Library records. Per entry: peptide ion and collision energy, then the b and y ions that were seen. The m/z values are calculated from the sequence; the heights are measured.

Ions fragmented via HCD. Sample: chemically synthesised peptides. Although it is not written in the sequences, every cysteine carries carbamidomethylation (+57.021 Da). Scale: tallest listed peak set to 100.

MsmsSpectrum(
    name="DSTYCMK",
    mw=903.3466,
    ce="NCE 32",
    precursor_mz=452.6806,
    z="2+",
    mz=[147.113, 203.066, 278.153, 301.127, 304.114, 351.651, 438.184, 601.247, 702.295, 789.327],
    ab=[33, 21, 45, 7, 1, 5, 78, 100, 67, 6],
    label=["y(1)", "b(2)", "y(2)", "y(4) 2+", "b(3)", "y(5) 2+", "y(3)", "y(4)", "y(5)", "y(6)"]
)

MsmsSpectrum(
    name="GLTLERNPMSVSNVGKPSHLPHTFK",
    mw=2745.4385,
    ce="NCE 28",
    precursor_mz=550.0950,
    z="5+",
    mz=[147.113, 171.113, 272.160, 294.181, 315.174, 371.716, 392.719, 395.229, 441.246, 483.761, 487.937, 516.948, 532.288, 578.981, 623.328, 624.846, 629.341, 655.012, 674.380, 731.402, 742.425, 774.918, 784.431, 788.074, 824.452, 859.452, 867.968, 933.488, 1063.568],
    ab=[9, 41, 22, 4, 17, 6, 6, 7, 9, 6, 4, 26, 41, 52, 11, 54, 72, 11, 18, 32, 10, 100, 28, 13, 16, 15, 47, 6, 14],
    label=["y(1)", "b(2)", "b(3)", "y(2)", "y(5) 2+", "y(6) 2+", "b(7) 2+", "y(3)", "b(8) 2+", "y(8) 2+", "y(13) 3+", "y(14) 3+", "y(4)", "y(16) 3+", "b(18) 3+", "y(11) 2+", "y(5)", "y(18) 3+", "y(12) 2+", "y(13) 2+", "y(6)", "y(14) 2+", "b(7)", "y(21) 3+", "y(15) 2+", "y(23) 3+", "y(16) 2+", "y(17) 2+", "y(9)"]
)

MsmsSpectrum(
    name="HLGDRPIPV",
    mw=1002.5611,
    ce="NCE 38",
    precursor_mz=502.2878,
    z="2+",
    mz=[118.086, 212.103, 215.139, 251.150, 290.154, 338.680, 395.222, 423.199, 425.276, 443.748, 579.300, 581.377, 676.353, 696.404, 753.425, 789.437, 866.509],
    ab=[1, 1, 52, 41, 6, 4, 4, 3, 1, 2, 3, 17, 1, 3, 100, 6, 81],
    label=["y(1)", "b(4) 2+", "y(2)", "b(2)", "b(5) 2+", "b(6) 2+", "b(7) 2+", "b(4)", "y(4)", "b(8) 2+", "b(5)", "y(5)", "b(6)", "y(6)", "y(7)", "b(7)", "y(8)"]
)

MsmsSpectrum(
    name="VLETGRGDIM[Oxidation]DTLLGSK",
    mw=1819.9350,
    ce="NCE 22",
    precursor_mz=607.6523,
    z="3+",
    mz=[147.113, 213.160, 291.166, 342.202, 404.250, 440.726, 443.250, 471.256, 497.268, 544.774, 618.382, 652.811, 661.343, 689.853, 733.409, 740.377, 804.898, 828.421, 861.441, 880.444],
    ab=[1, 27, 1, 3, 1, 2, 1, 1, 2, 2, 1, 1, 1, 8, 2, 22, 100, 1, 16, 1],
    label=["y(1)", "b(2)", "y(3)", "b(3)", "y(4)", "y(8) 2+", "b(4)", "b(9) 2+", "y(9) 2+", "b(10) 2+", "y(6)", "b(12) 2+", "y(12) 2+", "y(13) 2+", "y(7)", "y(14) 2+", "y(15) 2+", "b(8)", "y(16) 2+", "y(8)"]
)

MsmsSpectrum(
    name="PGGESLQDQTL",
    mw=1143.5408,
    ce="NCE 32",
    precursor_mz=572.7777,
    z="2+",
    mz=[132.102, 155.081, 212.103, 233.150, 341.146, 428.178, 541.262, 669.320, 784.347, 912.406, 1013.453],
    ab=[62, 24, 33, 76, 100, 44, 55, 77, 56, 32, 7],
    label=["y(1)", "b(2)", "b(3)", "y(2)", "b(4)", "b(5)", "b(6)", "b(7)", "b(8)", "b(9)", "b(10)"]
)

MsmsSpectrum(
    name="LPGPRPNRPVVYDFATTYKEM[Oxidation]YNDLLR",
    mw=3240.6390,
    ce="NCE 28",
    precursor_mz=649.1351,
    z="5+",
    mz=[175.119, 211.144, 261.163, 268.166, 288.203, 401.287, 487.937, 516.314, 521.589, 536.960, 592.357, 594.321, 599.300, 630.357, 673.888, 680.832, 731.402, 781.880, 793.420, 804.936, 817.083, 817.398, 840.454, 940.456, 1069.498, 1197.593],
    ab=[7, 5, 1, 2, 4, 10, 10, 11, 3, 2, 3, 3, 15, 10, 5, 25, 100, 54, 5, 54, 2, 16, 29, 5, 7, 2],
    label=["y(1)", "b(2)", "b(5) 2+", "b(3)", "y(2)", "y(3)", "b(13) 3+", "y(4)", "y(12) 3+", "b(14) 3+", "b(11) 2+", "b(16) 3+", "y(9) 2+", "y(5)", "b(12) 2+", "y(10) 2+", "b(13) 2+", "y(12) 2+", "y(6)", "b(14) 2+", "b(21) 3+", "y(13) 2+", "b(15) 2+", "y(7)", "y(8)", "y(9)"]
)

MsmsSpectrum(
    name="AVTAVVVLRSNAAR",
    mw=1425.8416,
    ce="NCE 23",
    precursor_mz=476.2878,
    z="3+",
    mz=[171.113, 175.119, 246.156, 272.160, 317.193, 337.688, 343.198, 394.230, 431.236, 442.266, 443.764, 493.299, 518.268, 541.334, 542.833, 578.352, 628.875, 674.369, 678.410],
    ab=[13, 1, 1, 4, 1, 1, 2, 2, 1, 2, 5, 15, 1, 1, 20, 18, 100, 1, 1],
    label=["b(2)", "y(1)", "y(2)", "b(3)", "y(3)", "y(6) 2+", "b(4)", "y(7) 2+", "y(4)", "b(5)", "y(8) 2+", "y(9) 2+", "y(5)", "b(6)", "y(10) 2+", "y(11) 2+", "y(12) 2+", "y(6)", "y(13) 2+"]
)

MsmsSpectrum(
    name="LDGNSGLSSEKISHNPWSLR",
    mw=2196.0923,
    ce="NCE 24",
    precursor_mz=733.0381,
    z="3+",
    mz=[175.119, 229.118, 400.183, 455.238, 487.215, 555.296, 657.320, 658.367, 727.381, 770.374, 770.897, 772.410, 827.439, 855.950, 899.466, 955.456, 956.487, 984.998, 1042.511],
    ab=[12, 22, 5, 5, 4, 4, 31, 24, 100, 17, 35, 8, 12, 37, 31, 4, 8, 36, 37],
    label=["y(1)", "b(2)", "b(4)", "y(7) 2+", "b(5)", "y(9) 2+", "b(7)", "y(5)", "y(12) 2+", "b(15) 2+", "y(13) 2+", "y(6)", "y(14) 2+", "y(15) 2+", "y(16) 2+", "b(18) 2+", "y(17) 2+", "y(18) 2+", "y(19) 2+"]
)